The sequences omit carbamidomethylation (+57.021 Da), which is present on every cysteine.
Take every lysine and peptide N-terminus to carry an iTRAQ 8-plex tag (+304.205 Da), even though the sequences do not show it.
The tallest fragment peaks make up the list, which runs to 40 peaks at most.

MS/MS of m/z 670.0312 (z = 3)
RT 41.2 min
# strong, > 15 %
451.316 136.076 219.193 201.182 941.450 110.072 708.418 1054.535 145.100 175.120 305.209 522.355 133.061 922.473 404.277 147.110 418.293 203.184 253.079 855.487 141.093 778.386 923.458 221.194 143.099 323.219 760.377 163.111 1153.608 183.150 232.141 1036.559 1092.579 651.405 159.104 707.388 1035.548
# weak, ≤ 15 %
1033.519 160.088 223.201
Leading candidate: PSSDSYIVFGEAK 99%
PTMs: only the fixed ones
Monoisotopic mass: 2007.0774 Da
Error: -2.8 ppm
Intensity explained: 36%
Bond coverage: 7 of 12
Taxon: Penaeus vannamei
Residues whose order the peaks leave open: P1-S5, G10-E11
Marked peaks:
- Imm-Y, 136.08
- y1, 451.32
- y2, 522.36
- y4, 708.42
- b5-H2O, 760.38
- b5, 778.39
- y5, 855.49
- b6, 941.45
- b7, 1054.54
- b8, 1153.61

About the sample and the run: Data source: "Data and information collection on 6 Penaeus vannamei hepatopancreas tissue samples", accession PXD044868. The biological material was derived from Penaeus vannamei. Recorded for this sample: material: hepatopancreas; treatment: white spot syndrome virus infection; time: 12 h post infection. The protein sample was treated with trypsin for digestion. The spectra were recorded on Q Exactive HF.